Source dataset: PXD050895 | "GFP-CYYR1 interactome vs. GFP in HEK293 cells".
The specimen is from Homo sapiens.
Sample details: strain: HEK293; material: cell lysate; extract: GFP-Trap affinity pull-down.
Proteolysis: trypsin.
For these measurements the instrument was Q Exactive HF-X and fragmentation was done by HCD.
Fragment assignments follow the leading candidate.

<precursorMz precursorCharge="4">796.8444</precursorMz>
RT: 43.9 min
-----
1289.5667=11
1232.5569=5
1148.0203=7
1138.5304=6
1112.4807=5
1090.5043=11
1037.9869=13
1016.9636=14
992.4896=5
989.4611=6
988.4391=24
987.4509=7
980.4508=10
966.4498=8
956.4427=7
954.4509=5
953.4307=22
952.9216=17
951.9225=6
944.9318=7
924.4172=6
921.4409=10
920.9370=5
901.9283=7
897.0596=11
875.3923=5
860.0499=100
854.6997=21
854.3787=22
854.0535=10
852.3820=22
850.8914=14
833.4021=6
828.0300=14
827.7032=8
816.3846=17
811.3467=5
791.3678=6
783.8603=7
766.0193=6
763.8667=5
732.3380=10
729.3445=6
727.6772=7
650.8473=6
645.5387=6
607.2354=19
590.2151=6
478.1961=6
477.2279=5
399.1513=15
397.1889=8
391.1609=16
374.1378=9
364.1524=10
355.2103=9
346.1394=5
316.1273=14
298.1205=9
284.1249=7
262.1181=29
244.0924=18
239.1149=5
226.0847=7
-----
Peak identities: 226.0847 internal NE-H2O, 244.0924 internal NE, 262.1181 internal FN, 284.1249 internal EPG, 346.1394 b3-H2O, 355.2103 y3, 364.1524 b3, 391.1609 internal EFN, 399.1513 internal PGED, 477.2279 y9++, 478.1961 b4, 590.2151 b5-NH3, 607.2354 b5, 729.3445 y7, 783.8603 y14++, 816.3846 y8, 827.7032 y22+++, 828.0300 y22+++ isotope, 852.3820 y15++, 860.0499 y23+++, 901.9283 y16++, 953.4307 y9, 966.4498 y17++, 1016.9636 y18++, 1090.5043 y19++, 1138.5304 y11, 1148.0203 y20++, 1289.5667 y23++
Likeliest peptide: SEFNEPGEDFTEVHQNWNAHSSASEHAK
Estimated probability: 99%
Mods: none; Chemical formula: C136H190N40O50; Monoisotopic mass: 3183.3554 Da; Cleavages seen: 16 of 27; Protein: H/ACA ribonucleoprotein complex non-core subunit NAF1 (NAF1, Q96HR8); Protein positions: 339-366; Neutral mass: 3183.348 Da; Residues whose order the peaks leave open: S1-F3, G7-E8, Q15-W17, N18-A19, S22-E25, H26-K28